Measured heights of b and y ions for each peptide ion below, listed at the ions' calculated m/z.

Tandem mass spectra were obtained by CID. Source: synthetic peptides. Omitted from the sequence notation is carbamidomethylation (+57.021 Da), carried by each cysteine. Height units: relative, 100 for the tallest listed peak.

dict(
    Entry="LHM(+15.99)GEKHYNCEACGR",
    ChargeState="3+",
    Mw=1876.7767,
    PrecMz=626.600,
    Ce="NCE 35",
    ms2=[(228.1072, 1, "b4^2+"), (232.1077, 2, "y4^2+"), (232.1404, 2, "y2"), (251.1503, 31, "b2"), (296.6290, 1, "y5^2+"), (392.1711, 3, "y3"), (398.1856, 7, "b3"), (425.2054, 1, "b7^2+"), (433.6658, 1, "y7^2+"), (455.2071, 1, "b4"), (463.2082, 10, "y4"), (506.7371, 6, "b8^2+"), (515.1974, 3, "y8^2+"), (563.7585, 3, "b9^2+"), (584.2497, 29, "b5"), (592.2508, 9, "y5"), (647.7744, 11, "y10^2+"), (708.2952, 5, "b11^2+"), (712.2957, 7, "y11^2+"), (712.3447, 7, "b6"), (740.8065, 35, "y12^2+"), (743.8137, 2, "b12^2+"), (752.2814, 10, "y6"), (814.3242, 100, "y13^2+"), (823.8290, 1, "b13^2+"), (849.4036, 2, "b7"), (866.3243, 15, "y7"), (882.8536, 2, "y14^2+"), (1012.4669, 1, "b8"), (1029.3877, 7, "y8"), (1126.5099, 1, "b9"), (1166.4465, 3, "y9"), (1294.5415, 1, "y10"), (1486.6202, 1, "b12")]
)

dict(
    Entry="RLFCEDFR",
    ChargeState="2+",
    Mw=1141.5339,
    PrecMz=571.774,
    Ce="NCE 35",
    ms2=[(175.1190, 1, "y1"), (270.1924, 1, "b2"), (283.6321, 1, "y4^2+"), (289.1494, 1, "b4^2+"), (322.1874, 77, "y2"), (411.1842, 1, "b6^2+"), (417.2609, 1, "b3"), (437.1816, 2, "y6^2+"), (437.2143, 2, "y3"), (484.7184, 1, "b7^2+"), (566.2569, 1, "y4"), (577.2915, 1, "b4"), (706.3341, 2, "b5"), (726.2875, 1, "y5"), (821.3610, 100, "b6"), (873.3560, 1, "y6"), (968.4294, 1, "b7"), (986.4400, 1, "y7")]
)

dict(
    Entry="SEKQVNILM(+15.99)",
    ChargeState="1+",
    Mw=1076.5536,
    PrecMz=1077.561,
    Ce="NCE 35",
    ms2=[(345.1768, 1, "b3"), (392.2214, 1, "y3"), (473.2354, 9, "b4"), (506.2643, 4, "y4"), (572.3038, 23, "b5"), (605.3327, 6, "y5"), (686.3468, 12, "b6"), (733.3913, 5, "y6"), (799.4308, 81, "b7"), (861.4863, 18, "y7"), (912.5149, 100, "b8"), (990.5289, 1, "y8")]
)

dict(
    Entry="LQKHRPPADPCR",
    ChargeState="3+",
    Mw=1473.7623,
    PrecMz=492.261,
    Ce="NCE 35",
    ms2=[(175.1190, 7, "y1"), (242.1499, 29, "b2"), (254.1555, 1, "b4^2+"), (309.6368, 2, "y5^2+"), (335.1496, 3, "y2"), (358.1632, 2, "y6^2+"), (370.2449, 9, "b3"), (429.2589, 7, "b7^2+"), (432.2024, 56, "y3"), (484.7402, 62, "y8^2+"), (507.3038, 2, "b4"), (522.2909, 46, "b9^2+"), (553.2697, 100, "y9^2+"), (570.8173, 10, "b10^2+"), (617.3171, 74, "y10^2+"), (618.2664, 9, "y5"), (663.4049, 4, "b5"), (760.4576, 1, "b6"), (812.3719, 3, "y7"), (1043.5745, 1, "b9")]
)

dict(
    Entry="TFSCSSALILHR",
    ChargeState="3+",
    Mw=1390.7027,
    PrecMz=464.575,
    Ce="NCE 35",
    ms2=[(156.5926, 1, "y2^2+"), (175.1190, 1, "y1"), (213.1346, 1, "y3^2+"), (249.1234, 16, "b2"), (269.6766, 1, "y4^2+"), (312.1779, 2, "y2"), (326.2187, 1, "y5^2+"), (336.1554, 2, "b3"), (361.7372, 1, "y6^2+"), (405.2532, 1, "y7^2+"), (425.2619, 6, "y3"), (448.7693, 3, "y8^2+"), (528.7845, 7, "y9^2+"), (538.3460, 3, "y4"), (572.3006, 100, "y10^2+"), (583.2181, 1, "b5"), (609.3028, 1, "b11^2+"), (645.8348, 6, "y11^2+"), (651.4301, 1, "y5"), (670.2501, 1, "b6"), (722.4672, 1, "y6"), (741.2872, 1, "b7"), (809.4992, 1, "y7"), (854.3713, 1, "b8"), (896.5312, 1, "y8"), (967.4553, 1, "b9"), (1080.5394, 1, "b10")]
)

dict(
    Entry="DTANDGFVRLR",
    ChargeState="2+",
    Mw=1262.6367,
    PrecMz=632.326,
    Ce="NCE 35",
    ms2=[(217.0819, 1, "b2"), (288.1190, 3, "b3"), (288.2030, 3, "y2"), (345.7241, 1, "y5^2+"), (374.2348, 100, "y6^2+"), (402.1619, 1, "b4"), (431.7483, 2, "y7^2+"), (444.3041, 1, "y3"), (488.7278, 1, "b9^2+"), (488.7698, 1, "y8^2+"), (517.1889, 4, "b5"), (524.2883, 3, "y9^2+"), (543.3726, 1, "y4"), (545.2698, 1, "b10^2+"), (574.8122, 87, "y10^2+"), (690.4410, 1, "y5"), (721.2787, 1, "b7"), (747.4624, 10, "y6"), (820.3472, 1, "b8"), (862.4894, 1, "y7"), (976.4483, 2, "b9"), (976.5323, 2, "y8"), (1047.5695, 1, "y9"), (1089.5323, 3, "b10")]
)

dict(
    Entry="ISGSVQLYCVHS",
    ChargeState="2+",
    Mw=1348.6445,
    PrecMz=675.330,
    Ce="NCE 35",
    ms2=[(201.1234, 2, "b2"), (243.1088, 7, "y2"), (258.1448, 2, "b3"), (342.1772, 5, "y3"), (345.1768, 2, "b4"), (444.2453, 9, "b5"), (453.7105, 10, "y7^2+"), (502.2079, 30, "y4"), (503.2448, 8, "y8^2+"), (572.3038, 20, "b6"), (575.2715, 12, "y10^2+"), (618.7875, 31, "y11^2+"), (622.8082, 36, "b11^2+"), (665.2712, 100, "y5"), (685.3879, 13, "b7"), (778.3552, 46, "y6"), (848.4512, 12, "b8"), (906.4138, 49, "y7"), (1005.4822, 13, "y8"), (1008.4819, 3, "b9"), (1107.5503, 6, "b10"), (1149.5358, 14, "y10"), (1236.5677, 2, "y11"), (1244.6093, 1, "b11")]
)

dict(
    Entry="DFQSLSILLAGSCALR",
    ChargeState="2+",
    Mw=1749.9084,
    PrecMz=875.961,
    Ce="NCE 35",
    ms2=[(263.1026, 1, "b2"), (288.2030, 2, "y2"), (359.2401, 3, "y3"), (391.1612, 1, "b3"), (478.1932, 1, "b4"), (519.2708, 20, "y4"), (580.8264, 1, "y11^2+"), (591.2773, 3, "b5"), (606.3028, 27, "y5"), (637.3685, 1, "y12^2+"), (663.3243, 100, "y6"), (678.3093, 3, "b6"), (734.3614, 46, "y7"), (744.9138, 4, "y14^2+"), (791.3934, 3, "b7"), (818.4480, 2, "y15^2+"), (847.4454, 27, "y8"), (904.4775, 12, "b8"), (960.5295, 27, "y9"), (1017.5615, 27, "b9"), (1073.6135, 7, "y10"), (1088.5986, 65, "b10"), (1145.6201, 23, "b11"), (1160.6456, 21, "y11"), (1232.6521, 18, "b12"), (1273.7296, 2, "y12"), (1360.7617, 3, "y13"), (1392.6827, 1, "b13"), (1463.7198, 7, "b14"), (1488.8203, 1, "y14"), (1576.8040, 16, "b15")]
)

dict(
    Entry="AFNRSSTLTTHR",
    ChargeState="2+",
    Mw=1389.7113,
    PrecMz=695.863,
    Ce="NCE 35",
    ms2=[(219.1128, 2, "b2"), (312.1779, 9, "y2"), (332.1641, 1, "b6^2+"), (333.1557, 4, "b3"), (408.2221, 1, "y7^2+"), (413.2256, 12, "y3"), (439.2299, 1, "b8^2+"), (451.7382, 2, "y8^2+"), (489.2568, 30, "b4"), (514.2732, 26, "y4"), (529.7887, 8, "y9^2+"), (540.2776, 1, "b10^2+"), (576.2889, 6, "b5"), (586.8102, 13, "y10^2+"), (608.8071, 12, "b11^2+"), (627.3573, 21, "y5"), (660.3444, 11, "y11^2+"), (663.3209, 8, "b6"), (728.4050, 16, "y6"), (764.3686, 6, "b7"), (815.4370, 33, "y7"), (877.4526, 14, "b8"), (902.4690, 77, "y8"), (978.5003, 15, "b9"), (1058.5702, 1, "y9"), (1079.5480, 31, "b10"), (1172.6130, 19, "y10"), (1216.6069, 100, "b11")]
)

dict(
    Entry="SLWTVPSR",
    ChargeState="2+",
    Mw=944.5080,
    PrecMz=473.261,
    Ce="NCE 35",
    ms2=[(175.1190, 1, "y1"), (201.1234, 15, "b2"), (262.1510, 1, "y2"), (280.1635, 1, "y5^2+"), (359.2037, 46, "y3"), (373.2032, 100, "y6^2+"), (387.2027, 20, "b3"), (429.7452, 1, "y7^2+"), (458.2722, 18, "y4"), (488.2504, 8, "b4"), (559.3198, 41, "y5"), (587.3188, 13, "b5"), (684.3715, 1, "b6"), (745.3992, 46, "y6"), (771.4036, 1, "b7"), (858.4832, 1, "y7")]
)

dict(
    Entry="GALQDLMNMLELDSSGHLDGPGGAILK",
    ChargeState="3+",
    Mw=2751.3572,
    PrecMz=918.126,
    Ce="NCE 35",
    ms2=[(260.1969, 1, "y2"), (328.2105, 1, "y7^2+"), (370.2085, 3, "b4"), (444.3181, 1, "y4"), (485.2354, 4, "b5"), (501.3395, 1, "y5"), (539.3062, 1, "y11^2+"), (558.3610, 1, "y6"), (598.3195, 8, "b6"), (611.3329, 2, "y13^2+"), (654.8489, 3, "y14^2+"), (655.4138, 4, "y7"), (712.3624, 15, "y15^2+"), (712.4352, 15, "y8"), (729.3600, 9, "b7"), (768.9045, 7, "y16^2+"), (827.4622, 3, "y9"), (833.4258, 12, "y17^2+"), (843.4029, 3, "b8"), (889.9678, 23, "y18^2+"), (906.9164, 4, "b17^2+"), (940.5462, 1, "y10"), (955.4880, 16, "y19^2+"), (963.4584, 1, "b18^2+"), (974.4434, 2, "b9"), (1012.5095, 76, "y20^2+"), (1020.9719, 3, "b19^2+"), (1049.4827, 1, "b20^2+"), (1078.0298, 100, "y21^2+"), (1087.5275, 3, "b10"), (1098.0090, 1, "b21^2+"), (1126.5198, 2, "b22^2+"), (1134.5718, 43, "y22^2+"), (1134.6266, 43, "y12"), (1190.5491, 2, "b24^2+"), (1192.0852, 91, "y23^2+"), (1216.5701, 1, "b11"), (1221.6586, 1, "y13"), (1247.0911, 2, "b25^2+"), (1256.1145, 33, "y24^2+"), (1308.6907, 1, "y14"), (1312.6566, 4, "y25^2+"), (1329.6542, 1, "b12"), (1423.7175, 1, "y15"), (1444.6810, 2, "b13"), (1531.7131, 1, "b14"), (1536.8016, 1, "y16"), (1675.7666, 1, "b16")]
)